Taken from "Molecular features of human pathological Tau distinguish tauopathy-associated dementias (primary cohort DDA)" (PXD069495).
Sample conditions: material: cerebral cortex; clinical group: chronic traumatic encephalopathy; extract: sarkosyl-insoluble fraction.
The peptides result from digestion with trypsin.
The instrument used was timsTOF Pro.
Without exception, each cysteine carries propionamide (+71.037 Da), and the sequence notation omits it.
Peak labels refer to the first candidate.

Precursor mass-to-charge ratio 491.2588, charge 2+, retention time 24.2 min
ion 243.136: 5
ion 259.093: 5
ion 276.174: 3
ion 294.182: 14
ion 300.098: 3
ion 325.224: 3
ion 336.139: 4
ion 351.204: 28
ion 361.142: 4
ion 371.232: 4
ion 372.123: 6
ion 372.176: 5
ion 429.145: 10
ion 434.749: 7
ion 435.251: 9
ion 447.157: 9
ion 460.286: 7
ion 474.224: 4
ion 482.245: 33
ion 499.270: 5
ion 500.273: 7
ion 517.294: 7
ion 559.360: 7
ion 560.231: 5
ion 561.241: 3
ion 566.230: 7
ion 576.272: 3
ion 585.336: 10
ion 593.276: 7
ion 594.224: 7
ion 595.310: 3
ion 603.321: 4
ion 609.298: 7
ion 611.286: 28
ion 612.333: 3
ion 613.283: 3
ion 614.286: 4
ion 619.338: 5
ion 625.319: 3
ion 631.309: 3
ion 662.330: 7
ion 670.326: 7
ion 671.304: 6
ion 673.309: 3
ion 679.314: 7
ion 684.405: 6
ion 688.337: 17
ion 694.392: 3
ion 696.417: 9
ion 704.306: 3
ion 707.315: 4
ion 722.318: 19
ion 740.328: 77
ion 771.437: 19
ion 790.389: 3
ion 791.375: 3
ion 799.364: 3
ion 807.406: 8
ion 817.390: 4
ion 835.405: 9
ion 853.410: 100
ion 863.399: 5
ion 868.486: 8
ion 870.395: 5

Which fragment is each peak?
int LE	243.136
int EE	259.093
y2	294.182
int MGF	336.139
y3	351.204
b3	371.232
int LEE	372.176
int EEMG	447.157
y4	482.245
b4	500.273
y5-H2O	593.276
a5	603.321
y5	611.286
b5-NH3	614.286
b5	631.309
b6-H2O	670.326
b6-NH3	671.304
b6	688.337
y6-H2O	722.318
y6	740.328
a7	807.406
b7-H2O	817.390
b7	835.405
y7	853.410

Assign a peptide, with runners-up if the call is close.
* KLEEMGFK, almost certain